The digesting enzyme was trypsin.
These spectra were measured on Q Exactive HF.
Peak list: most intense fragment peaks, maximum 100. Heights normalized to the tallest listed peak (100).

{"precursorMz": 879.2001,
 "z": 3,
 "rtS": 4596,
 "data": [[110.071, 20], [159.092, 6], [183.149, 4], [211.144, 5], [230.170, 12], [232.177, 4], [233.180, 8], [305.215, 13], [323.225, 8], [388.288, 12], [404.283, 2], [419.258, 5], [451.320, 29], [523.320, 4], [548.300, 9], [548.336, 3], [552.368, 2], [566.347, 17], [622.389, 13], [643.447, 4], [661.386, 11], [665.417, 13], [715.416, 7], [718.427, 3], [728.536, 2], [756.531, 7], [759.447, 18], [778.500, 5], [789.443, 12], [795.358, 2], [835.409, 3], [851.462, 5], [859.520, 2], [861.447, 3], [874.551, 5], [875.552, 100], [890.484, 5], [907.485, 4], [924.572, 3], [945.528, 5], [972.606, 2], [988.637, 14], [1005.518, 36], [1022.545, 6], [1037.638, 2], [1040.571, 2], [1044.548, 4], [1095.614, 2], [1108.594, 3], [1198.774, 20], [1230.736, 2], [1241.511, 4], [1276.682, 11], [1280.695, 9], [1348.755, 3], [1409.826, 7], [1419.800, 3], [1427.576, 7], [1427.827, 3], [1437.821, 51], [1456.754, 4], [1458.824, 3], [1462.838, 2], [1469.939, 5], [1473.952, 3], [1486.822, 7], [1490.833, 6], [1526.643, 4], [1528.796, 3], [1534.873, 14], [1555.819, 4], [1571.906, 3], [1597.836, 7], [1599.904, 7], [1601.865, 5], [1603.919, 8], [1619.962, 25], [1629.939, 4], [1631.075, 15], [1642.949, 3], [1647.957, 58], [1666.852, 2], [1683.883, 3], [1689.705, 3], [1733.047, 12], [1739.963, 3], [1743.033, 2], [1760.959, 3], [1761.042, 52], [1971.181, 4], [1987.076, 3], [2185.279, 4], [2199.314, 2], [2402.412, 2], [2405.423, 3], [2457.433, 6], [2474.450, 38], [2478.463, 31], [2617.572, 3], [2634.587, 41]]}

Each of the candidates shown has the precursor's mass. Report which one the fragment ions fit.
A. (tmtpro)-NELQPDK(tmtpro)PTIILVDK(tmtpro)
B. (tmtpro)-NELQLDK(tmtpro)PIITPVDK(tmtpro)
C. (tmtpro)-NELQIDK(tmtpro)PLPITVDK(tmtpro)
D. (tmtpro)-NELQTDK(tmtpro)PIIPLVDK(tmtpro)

Chosen: D ((tmtpro)-NELQTDK(tmtpro)PIIPLVDK(tmtpro)). b and y ions with a match: 11 for A, 9 for B, 9 for C and 20 for D.

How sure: 0.99
Peak identities: 183.15 (internal-PI-CO); 211.14 (internal-PI); 305.22 (cleaved tag); 419.26 (b1); 451.32 (y1); 548.30 (b2); 548.34 (y2-H2O); 566.35 (y2); 643.45 (internal-K(tmtpro)PI); 661.39 (b3); 665.42 (y3); 756.53 (internal-K(tmtpro)PII); 778.50 (y4); 789.44 (b4); 875.55 (y5); 890.48 (b5); 988.64 (y6); 1005.52 (b6); 1198.77 (y8); 1409.83 (a7); 1419.80 (b7-H2O); 1437.82 (b7); 1534.87 (b8); 1619.96 (a9); 1629.94 (b9-H2O); 1631.08 (y9); 1647.96 (b9); 1733.05 (a10); 1743.03 (b10-H2O); 1761.04 (b10); 1971.18 (b12); 2185.28 (b14); 2199.31 (y14-H2O)